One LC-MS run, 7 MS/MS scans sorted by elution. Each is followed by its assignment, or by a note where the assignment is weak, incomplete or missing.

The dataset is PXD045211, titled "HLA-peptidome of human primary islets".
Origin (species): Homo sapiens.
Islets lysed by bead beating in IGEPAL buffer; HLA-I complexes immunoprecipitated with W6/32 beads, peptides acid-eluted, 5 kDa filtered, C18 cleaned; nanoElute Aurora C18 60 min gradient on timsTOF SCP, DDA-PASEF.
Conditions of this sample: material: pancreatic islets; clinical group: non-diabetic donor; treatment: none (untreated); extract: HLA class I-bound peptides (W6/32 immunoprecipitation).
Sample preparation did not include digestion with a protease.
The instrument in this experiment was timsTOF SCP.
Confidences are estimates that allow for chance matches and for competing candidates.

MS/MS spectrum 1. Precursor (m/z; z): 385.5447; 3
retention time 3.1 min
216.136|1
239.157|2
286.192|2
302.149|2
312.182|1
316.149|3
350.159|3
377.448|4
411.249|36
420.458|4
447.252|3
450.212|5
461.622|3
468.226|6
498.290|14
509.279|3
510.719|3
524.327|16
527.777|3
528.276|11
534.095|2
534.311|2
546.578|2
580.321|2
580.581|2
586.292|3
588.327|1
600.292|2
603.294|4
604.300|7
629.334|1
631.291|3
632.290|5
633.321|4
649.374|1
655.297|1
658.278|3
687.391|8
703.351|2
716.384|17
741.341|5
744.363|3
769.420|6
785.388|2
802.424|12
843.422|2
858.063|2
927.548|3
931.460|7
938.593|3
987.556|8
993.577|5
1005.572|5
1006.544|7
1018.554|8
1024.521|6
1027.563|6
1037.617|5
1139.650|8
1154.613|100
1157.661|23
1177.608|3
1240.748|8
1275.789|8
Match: HSKDYIHRV - confident
Species: Homo sapiens | Observed mass: 1153.612 Da | Residues whose order the peaks leave open: S2-K3, H7-V9
Fragment assignments:
y3: 411.25
y4: 524.33
y5: 687.39
y6: 802.42
y8^2+: 509.28
b4: 468.23
b5: 631.29
b5^2+: 316.15
b6: 744.36
y6-NH3: 785.39
b4-H2O: 450.21
a5: 603.29
a6: 716.38
precursor: 1154.61

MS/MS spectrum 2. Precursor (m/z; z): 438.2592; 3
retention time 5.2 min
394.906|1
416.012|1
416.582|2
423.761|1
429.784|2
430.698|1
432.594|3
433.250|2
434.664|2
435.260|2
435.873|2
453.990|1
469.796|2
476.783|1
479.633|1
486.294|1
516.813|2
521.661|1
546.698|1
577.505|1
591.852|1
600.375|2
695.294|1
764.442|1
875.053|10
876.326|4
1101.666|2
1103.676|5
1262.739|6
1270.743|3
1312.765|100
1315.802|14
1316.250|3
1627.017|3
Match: not identified
Observed mass: 1311.756 Da

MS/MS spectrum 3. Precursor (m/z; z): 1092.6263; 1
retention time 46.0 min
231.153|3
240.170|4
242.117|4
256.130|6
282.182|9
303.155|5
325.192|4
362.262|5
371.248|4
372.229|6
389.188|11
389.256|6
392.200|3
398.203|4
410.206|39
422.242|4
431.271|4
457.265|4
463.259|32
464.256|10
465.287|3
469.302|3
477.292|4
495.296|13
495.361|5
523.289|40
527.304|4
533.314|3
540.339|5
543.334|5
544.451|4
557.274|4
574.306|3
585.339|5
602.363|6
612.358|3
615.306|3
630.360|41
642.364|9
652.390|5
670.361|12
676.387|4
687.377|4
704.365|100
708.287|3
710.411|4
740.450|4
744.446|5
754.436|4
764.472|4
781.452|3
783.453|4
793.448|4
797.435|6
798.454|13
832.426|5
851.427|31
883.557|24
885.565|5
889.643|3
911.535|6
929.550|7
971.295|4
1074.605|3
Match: KLFPGSPAIY - confident
Observed mass: 1091.619 Da | Residues whose order the peaks leave open: K1-L2, P4-G5, P7-A8
Fragment assignments:
y4: 463.26
y7: 704.37
y8: 851.43
b3: 389.26
b5: 543.33
b6: 630.36
b8: 798.45
b9: 911.54
b6-H2O: 612.36
a6: 602.36
precursor-H2O: 1074.61
internal PGS: 242.12
internal SPA: 256.13
internal PAI: 282.18
internal FPGS: 389.19
internal PGSPA: 410.21
internal PGSPAI: 523.29
y4 M+1: 464.26

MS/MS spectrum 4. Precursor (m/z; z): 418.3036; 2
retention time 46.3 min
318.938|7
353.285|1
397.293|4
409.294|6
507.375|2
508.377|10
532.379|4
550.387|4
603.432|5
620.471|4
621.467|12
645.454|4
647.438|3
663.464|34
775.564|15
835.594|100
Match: not identified
Observed mass: 834.593 Da

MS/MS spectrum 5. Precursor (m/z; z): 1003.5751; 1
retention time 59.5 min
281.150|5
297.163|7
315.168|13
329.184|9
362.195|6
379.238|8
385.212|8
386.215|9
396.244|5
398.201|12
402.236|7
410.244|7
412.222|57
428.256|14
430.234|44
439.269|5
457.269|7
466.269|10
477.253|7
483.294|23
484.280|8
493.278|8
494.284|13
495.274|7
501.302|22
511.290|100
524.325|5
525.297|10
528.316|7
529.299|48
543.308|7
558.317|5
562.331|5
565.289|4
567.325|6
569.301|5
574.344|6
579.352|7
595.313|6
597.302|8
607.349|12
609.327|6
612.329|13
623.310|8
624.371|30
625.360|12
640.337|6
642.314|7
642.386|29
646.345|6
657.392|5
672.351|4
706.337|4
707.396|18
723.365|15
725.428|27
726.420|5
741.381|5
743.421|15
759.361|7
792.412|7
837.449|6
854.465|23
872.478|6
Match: TLNTVLTEI - fairly confident
Species: Homo sapiens | Observed mass: 1002.568 Da | Residues whose order the peaks leave open: T1-N3
Fragment assignments:
y3: 362.20
y5: 574.34
b3: 329.18
b4: 430.23
b5: 529.30
b6: 642.39
b7: 743.42
b8: 872.48
y4-H2O: 457.27
y6-H2O: 657.39
b4-H2O: 412.22
b5-H2O: 511.29
b6-H2O: 624.37
b6-NH3: 625.36
b7-H2O: 725.43
b7-NH3: 726.42
b8-H2O: 854.47
a4: 402.24
a5: 501.30
internal NTV-H2O: 297.16
internal NTV: 315.17
internal LNTV: 428.26

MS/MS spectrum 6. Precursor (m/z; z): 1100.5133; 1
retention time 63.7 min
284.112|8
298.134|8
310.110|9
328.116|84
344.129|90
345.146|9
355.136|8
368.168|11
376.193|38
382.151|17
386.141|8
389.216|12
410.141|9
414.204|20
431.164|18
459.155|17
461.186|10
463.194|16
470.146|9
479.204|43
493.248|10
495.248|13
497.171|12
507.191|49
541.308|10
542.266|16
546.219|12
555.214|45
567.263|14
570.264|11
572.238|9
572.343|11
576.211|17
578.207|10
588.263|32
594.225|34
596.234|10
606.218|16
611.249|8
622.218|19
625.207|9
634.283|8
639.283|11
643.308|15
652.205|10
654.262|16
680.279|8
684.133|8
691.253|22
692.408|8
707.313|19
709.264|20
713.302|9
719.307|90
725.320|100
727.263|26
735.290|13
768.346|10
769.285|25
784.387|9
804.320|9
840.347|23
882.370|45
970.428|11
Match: FLDPDMYSL - confident
Species: Homo sapiens | Observed mass: 1099.506 Da | Residues whose order the peaks leave open: F1-L2, P4-D5, S8-L9
Fragment assignments:
y6: 725.32
y7: 840.35
b3: 376.19
b5: 588.26
b6: 719.31
b7: 882.37
y6-H2O: 707.31
b5-H2O: 570.26
internal DPD: 328.12
internal PDM: 344.13
internal DMY: 410.14
internal DPDM: 459.16
internal DMYS: 497.17
internal PDMY: 507.19
internal PDMYS: 594.23

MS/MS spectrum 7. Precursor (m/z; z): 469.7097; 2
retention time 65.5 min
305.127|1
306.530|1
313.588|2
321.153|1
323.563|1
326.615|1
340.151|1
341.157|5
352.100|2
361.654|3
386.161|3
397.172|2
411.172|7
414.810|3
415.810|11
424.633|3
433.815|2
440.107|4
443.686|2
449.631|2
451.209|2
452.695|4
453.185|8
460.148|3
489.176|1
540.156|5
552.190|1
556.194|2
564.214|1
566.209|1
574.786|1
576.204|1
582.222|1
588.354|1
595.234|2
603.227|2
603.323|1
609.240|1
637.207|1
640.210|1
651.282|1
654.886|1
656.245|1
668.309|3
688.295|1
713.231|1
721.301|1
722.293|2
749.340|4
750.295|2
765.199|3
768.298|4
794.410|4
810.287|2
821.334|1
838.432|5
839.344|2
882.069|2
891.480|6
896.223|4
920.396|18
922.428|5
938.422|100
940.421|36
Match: no reliable match
Observed mass: 937.405 Da